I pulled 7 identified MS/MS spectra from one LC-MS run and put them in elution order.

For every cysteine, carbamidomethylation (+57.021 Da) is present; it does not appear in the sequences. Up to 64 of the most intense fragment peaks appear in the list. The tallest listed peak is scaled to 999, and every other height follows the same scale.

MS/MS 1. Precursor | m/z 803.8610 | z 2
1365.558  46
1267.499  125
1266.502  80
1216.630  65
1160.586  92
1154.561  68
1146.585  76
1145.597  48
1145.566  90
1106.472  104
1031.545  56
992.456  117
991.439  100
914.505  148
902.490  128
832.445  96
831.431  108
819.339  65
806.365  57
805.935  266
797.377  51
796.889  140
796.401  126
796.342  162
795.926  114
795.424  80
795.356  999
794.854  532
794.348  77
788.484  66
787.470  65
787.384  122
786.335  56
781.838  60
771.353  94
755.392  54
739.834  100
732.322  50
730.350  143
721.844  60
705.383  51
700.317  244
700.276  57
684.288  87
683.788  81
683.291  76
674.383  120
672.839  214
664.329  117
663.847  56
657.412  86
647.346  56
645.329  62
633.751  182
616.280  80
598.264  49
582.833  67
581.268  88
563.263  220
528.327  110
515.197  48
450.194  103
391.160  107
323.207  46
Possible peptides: {"QLVCDGYAHCLDR": "99%"}
Monoisotopic mass: 1605.7028 Da; Precursor error: +2.9 ppm
Ion assignments: 563.26 y4, 700.32 y5, 771.35 y6, 991.44 y8, 1106.47 y9, 1266.50 y10, 633.75 y10(2+), 1365.56 y11, 683.29 y11(2+), 739.83 y12(2+), 616.28 b5, 323.21 b3-18, 598.26 b5-18, 819.34 b7-17, 794.85 precursor-18(2+), 795.36 precursor-17(2+), 683.79 y11(2+) 13C, 684.29 y11(2+) 13C2, 1267.50 y10 13C

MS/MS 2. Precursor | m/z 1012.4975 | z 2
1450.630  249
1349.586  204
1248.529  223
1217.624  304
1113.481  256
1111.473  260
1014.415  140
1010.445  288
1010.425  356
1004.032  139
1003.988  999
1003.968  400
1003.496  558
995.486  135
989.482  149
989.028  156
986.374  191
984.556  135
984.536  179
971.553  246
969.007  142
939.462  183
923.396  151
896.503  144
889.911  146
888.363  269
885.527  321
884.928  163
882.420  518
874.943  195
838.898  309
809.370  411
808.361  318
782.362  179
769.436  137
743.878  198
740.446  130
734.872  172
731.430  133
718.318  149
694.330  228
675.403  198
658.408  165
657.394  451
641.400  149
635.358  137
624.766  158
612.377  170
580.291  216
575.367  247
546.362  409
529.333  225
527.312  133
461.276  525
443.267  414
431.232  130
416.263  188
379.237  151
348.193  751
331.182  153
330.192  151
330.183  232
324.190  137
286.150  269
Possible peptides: {"FLSLLTTHTSDNNNYGAR": "99%"}
Monoisotopic mass: 2022.9759 Da; Precursor error: +2.2 ppm
Ion assignments: 580.29 y5, 694.33 y6, 808.36 y7, 923.40 y8, 1010.43 y9, 1111.47 y10, 1248.53 y11, 624.77 y11(2+), 1349.59 y12, 1450.63 y13, 782.36 y14(2+), 838.90 y15(2+), 882.42 y16(2+), 348.19 b3, 461.28 b4, 675.40 b6, 889.91 b16(2+), 286.15 y3-17, 330.18 b3-18, 443.27 b4-18, 657.39 b6-18, 1003.50 precursor-18(2+), 1003.99 precursor-17(2+)

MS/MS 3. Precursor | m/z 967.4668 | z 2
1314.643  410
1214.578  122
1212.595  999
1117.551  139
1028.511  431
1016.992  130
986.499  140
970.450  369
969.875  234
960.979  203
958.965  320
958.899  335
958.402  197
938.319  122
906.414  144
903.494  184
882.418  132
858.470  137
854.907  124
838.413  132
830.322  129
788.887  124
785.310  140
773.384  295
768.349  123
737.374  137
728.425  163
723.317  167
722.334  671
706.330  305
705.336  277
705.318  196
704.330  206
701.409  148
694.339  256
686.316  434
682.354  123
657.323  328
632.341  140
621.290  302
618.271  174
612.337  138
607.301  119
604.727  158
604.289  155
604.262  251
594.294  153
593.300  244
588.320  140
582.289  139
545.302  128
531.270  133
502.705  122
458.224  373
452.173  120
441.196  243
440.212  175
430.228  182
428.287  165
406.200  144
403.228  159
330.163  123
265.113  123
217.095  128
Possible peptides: {"TNIEYTPSPDDLCPIAK": "90%"}
Monoisotopic mass: 1932.9139 Da; Precursor error: +2.7 ppm
Ion assignments: 428.29 y4, 588.32 y5, 701.41 y6, 1028.51 y9, 1212.60 y11, 657.32 y12(2+), 458.22 b4, 621.29 b5, 722.33 b6, 906.41 b8, 440.21 b4-18, 441.20 b4-17, 604.26 b5-17, 704.33 b6-18, 705.32 b6-17, 430.23 a4, 694.34 a6, 958.97 precursor-17(2+), 406.20 internal IEY

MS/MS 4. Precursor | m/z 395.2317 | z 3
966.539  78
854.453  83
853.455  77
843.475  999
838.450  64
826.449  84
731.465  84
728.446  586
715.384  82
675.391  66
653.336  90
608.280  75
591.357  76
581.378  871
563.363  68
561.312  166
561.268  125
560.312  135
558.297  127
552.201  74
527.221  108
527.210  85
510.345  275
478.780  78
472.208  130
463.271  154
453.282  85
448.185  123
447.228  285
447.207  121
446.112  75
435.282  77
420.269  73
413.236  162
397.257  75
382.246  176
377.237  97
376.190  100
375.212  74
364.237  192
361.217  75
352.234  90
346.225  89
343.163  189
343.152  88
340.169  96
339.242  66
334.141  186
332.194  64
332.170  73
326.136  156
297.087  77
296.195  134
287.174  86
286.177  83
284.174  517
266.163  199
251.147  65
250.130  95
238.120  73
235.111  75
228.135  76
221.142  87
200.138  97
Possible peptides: {"LNIDFALIHK": "99%"}
Monoisotopic mass: 1182.6761 Da; Precursor error: -2.4 ppm
Ion assignments: 284.17 y2, 397.26 y3, 510.35 y4, 581.38 y5, 728.45 y6, 843.48 y7, 478.78 y8(2+), 228.14 b2, 266.16 y2-18, 826.45 y7-17, 413.24 y7-18(2+), 200.14 a2, 334.14 internal DFA, 343.16 internal NID, 364.24 internal LIH, 376.19 internal IDF, 447.23 internal IDFA

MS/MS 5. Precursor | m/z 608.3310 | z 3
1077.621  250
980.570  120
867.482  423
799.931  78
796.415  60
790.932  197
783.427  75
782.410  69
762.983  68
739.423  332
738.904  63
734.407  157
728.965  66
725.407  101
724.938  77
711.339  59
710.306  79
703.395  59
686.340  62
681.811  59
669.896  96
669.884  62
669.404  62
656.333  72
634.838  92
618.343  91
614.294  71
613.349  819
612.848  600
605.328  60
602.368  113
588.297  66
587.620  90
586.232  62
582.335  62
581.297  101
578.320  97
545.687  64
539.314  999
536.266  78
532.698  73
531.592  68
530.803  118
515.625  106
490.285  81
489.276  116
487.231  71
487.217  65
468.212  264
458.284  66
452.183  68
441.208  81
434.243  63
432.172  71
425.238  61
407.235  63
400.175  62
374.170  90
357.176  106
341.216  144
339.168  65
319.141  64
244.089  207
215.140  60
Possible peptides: {"ELNEIFPLQHLNSLR": "99%"}
Monoisotopic mass: 1821.9737 Da; Precursor error: -1.4 ppm
Ion assignments: 489.28 y4, 602.37 y5, 739.42 y6, 867.48 y7, 434.24 y7(2+), 980.57 y8, 1077.62 y9, 539.31 y9(2+), 612.85 y10(2+), 790.93 y13(2+), 357.18 b3, 425.24 y7-18(2+), 530.80 y9-17(2+), 725.41 y12-17(2+), 782.41 y13-17(2+), 339.17 b3-18, 468.21 b4-18, 581.30 b5-18, 215.14 a2, 703.40 internal PLQHLN, 613.35 y10(2+) 13C

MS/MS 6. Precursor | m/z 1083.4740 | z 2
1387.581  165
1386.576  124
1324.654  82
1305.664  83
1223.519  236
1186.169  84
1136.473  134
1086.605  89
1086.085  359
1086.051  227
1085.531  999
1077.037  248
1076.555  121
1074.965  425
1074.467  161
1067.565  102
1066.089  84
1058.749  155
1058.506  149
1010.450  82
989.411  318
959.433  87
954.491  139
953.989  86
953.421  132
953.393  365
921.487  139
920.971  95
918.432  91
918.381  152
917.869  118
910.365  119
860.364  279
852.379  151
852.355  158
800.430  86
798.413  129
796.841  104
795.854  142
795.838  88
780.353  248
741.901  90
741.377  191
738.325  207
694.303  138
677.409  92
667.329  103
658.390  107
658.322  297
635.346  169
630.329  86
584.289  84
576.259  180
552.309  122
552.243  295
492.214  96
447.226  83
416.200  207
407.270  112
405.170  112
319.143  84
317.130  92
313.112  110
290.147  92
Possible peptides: {"FLADEGFYSFHNWFDDR": "99%"}
Monoisotopic mass: 2164.9279 Da; Precursor error: +2.6 ppm
Ion assignments: 290.15 y2, 405.17 y3, 552.24 y4, 738.33 y5, 852.36 y6, 989.41 y7, 1136.47 y8, 1223.52 y9, 1386.58 y10, 795.84 y12(2+), 860.36 y13(2+), 917.87 y14(2+), 953.39 y15(2+), 447.23 b4, 576.26 b5, 780.35 b7, 1074.47 precursor-18(2+), 1074.97 precursor-17(2+), 1387.58 y10 13C

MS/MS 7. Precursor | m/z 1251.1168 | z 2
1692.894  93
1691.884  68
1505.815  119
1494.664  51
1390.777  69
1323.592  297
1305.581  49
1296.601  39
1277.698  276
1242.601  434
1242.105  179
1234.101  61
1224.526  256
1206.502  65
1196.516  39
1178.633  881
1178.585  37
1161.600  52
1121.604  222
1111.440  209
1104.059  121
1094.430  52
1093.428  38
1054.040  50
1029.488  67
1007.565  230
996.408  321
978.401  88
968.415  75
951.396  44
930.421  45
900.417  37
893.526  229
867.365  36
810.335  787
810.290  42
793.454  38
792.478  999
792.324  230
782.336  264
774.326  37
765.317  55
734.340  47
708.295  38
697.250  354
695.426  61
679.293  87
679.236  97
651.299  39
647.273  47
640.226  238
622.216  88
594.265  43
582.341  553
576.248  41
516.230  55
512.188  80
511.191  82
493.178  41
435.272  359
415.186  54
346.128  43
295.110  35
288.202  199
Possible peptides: {"MYTDEGIWDLVGNNTPIFFLR": "99%"}
Monoisotopic mass: 2500.2097 Da; Precursor error: +3.7 ppm
Ion assignments: 288.20 y2, 435.27 y3, 582.34 y4, 695.43 y5, 792.48 y6, 893.53 y7, 1007.57 y8, 1121.60 y9, 1178.63 y10, 1277.70 y11, 1390.78 y12, 1505.82 y13, 1691.88 y14, 1104.06 y19(2+), 295.11 b2, 511.19 b4, 640.23 b5, 697.25 b6, 810.34 b7, 996.41 b8, 1111.44 b9, 1224.53 b10, 1323.59 b11, 1494.66 b13, 1161.60 y10-17, 493.18 b4-18, 622.22 b5-18, 679.24 b6-18, 792.32 b7-18, 978.40 b8-18, 1093.43 b9-18, 1206.50 b10-18, 1305.58 b11-18, 782.34 a7, 968.42 a8, 1242.11 precursor-18(2+), 1242.60 precursor-17(2+), 1692.89 y14 13C

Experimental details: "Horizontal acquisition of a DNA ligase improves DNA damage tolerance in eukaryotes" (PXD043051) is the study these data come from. Origin (species): Adineta vaga. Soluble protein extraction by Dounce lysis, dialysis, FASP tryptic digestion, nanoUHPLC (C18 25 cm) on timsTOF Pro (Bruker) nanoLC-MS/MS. The digesting enzyme was trypsin. Instrument for these spectra: timsTOF Pro.